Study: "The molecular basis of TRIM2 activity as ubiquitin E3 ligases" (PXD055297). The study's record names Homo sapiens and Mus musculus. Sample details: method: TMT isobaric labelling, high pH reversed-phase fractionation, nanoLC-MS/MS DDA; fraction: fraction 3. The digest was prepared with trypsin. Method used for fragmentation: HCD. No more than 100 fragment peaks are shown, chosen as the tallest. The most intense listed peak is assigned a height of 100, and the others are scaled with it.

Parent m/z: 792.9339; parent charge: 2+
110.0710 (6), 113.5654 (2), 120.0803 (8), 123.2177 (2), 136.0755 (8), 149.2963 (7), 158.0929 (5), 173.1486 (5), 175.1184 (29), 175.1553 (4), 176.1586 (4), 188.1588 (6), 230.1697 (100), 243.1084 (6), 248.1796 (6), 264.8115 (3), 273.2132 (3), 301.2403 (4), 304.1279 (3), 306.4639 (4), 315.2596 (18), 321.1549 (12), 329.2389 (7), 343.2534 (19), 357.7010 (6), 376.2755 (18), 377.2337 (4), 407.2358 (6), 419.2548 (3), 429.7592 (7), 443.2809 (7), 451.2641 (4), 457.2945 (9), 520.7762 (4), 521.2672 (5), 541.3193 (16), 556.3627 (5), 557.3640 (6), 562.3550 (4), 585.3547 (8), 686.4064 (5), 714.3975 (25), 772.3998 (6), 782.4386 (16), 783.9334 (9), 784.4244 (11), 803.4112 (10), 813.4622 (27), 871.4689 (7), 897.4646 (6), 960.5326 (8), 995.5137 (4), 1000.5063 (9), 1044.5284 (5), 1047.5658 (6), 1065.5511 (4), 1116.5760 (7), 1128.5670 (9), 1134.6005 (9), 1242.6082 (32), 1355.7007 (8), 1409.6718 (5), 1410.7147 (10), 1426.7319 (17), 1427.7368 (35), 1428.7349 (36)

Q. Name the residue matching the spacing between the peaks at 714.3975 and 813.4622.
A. The interval measures 99.0647 and matches valine (V), residue mass 99.0684.

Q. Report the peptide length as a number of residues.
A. 11 residues long.

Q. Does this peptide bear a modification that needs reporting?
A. Yes, record a TMT 6/10/11-plex tag on the N-terminus.

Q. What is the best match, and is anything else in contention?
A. (+229.16)-INQEVFSSLYR
ID confidence: high
Competing matches: none in contention

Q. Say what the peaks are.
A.
m/z 120.0803: Imm-F
m/z 136.0755: Imm-Y
m/z 158.0929: y1-NH3
m/z 175.1184: y1
m/z 230.1697: whole tag
m/z 243.1084: internal NQ
m/z 315.2596: a1
m/z 321.1549: y2-NH3
m/z 343.2534: b1
m/z 451.2641: y3
m/z 457.2945: b2
m/z 521.2672: y4-NH3
m/z 557.3640: a3
m/z 585.3547: b3
m/z 686.4064: a4
m/z 714.3975: b4
m/z 772.3998: y6
m/z 784.4244: precursor-NH3++
m/z 813.4622: b5
m/z 871.4689: y7
m/z 960.5326: b6
m/z 1000.5063: y8
m/z 1047.5658: b7
m/z 1116.5760: b8-H2O
m/z 1128.5670: y9
m/z 1134.6005: b8
m/z 1242.6082: y10

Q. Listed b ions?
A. b1, b2, b3, b4, b5, b6, b7 and b8.